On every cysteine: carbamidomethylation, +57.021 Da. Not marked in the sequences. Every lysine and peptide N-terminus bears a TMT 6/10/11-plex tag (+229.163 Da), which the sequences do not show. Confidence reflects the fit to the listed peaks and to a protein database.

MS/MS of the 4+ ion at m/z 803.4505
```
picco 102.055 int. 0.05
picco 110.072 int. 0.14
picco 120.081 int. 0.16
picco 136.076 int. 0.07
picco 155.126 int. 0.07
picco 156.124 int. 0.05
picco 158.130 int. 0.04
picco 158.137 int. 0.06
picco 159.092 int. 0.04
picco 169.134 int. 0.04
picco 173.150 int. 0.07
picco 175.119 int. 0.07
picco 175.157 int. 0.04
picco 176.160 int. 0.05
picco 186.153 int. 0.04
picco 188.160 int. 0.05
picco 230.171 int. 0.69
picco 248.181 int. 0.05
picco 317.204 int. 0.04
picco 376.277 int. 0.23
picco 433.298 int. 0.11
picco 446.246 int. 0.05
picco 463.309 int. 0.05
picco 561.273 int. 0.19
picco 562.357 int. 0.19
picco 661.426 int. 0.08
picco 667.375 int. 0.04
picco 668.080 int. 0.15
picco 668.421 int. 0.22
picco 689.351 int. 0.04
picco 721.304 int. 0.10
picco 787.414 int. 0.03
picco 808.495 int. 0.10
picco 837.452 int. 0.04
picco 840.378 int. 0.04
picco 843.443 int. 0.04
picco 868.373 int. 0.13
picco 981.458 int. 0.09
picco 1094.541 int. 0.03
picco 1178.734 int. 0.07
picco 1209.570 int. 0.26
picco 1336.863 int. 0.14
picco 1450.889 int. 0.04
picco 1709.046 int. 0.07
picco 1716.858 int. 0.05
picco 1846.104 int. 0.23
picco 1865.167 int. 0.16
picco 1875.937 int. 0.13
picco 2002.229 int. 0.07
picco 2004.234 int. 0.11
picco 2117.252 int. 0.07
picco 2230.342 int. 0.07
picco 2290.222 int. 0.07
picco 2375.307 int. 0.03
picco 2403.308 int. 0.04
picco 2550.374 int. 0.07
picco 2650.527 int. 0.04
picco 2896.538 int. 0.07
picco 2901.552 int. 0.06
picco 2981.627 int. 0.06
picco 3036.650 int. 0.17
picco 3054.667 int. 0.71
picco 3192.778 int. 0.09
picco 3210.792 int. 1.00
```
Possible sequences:
* SEDCFILDHGKDGKIFVWK - 99%
Modified residues: only the fixed ones
Elemental formula: C137[13C]16H236N30[15N]4O38S
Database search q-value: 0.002
Order not shown by the fragments: G10-K11, G13-K14
Ion assignments:
102.055	imm E
110.072	imm H
120.081	imm F
159.092	imm W
230.171	whole tag
317.204	b1
376.277	y1
446.246	b2
561.273	b3
562.357	y2
661.426	y3
667.375	int(DHGK)
668.080	y11³⁺
668.421	y11³⁺ M+1
721.304	b4
808.495	y4
840.378	a5
868.373	b5
981.458	b6
1094.541	b7
1209.570	b8
1450.889	y8
1865.167	y10
1875.937	b12
2002.229	y11
2117.252	y12
2230.342	y13
2290.222	b14
2375.307	a15
2403.308	b15
2550.374	b16
2650.527	y16
3210.792	parent

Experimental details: The sample analysed here came from Homo sapiens. Recorded for this sample: strain: iPSC line with NKX2-1 GFP and SFTPC tdTomato reporters; material: iPSC-derived alveolar epithelial type 2 cells; genotype: doxycycline-inducible KRAS G12D in AAVS1; extract: whole proteome; tmt mix: doxycycline vs vehicle. The digestion used trypsin. Spectra were acquired on Q Exactive HF-X. Fragment m/z values are singly charged equivalents where a charge could be assigned, and as recorded otherwise.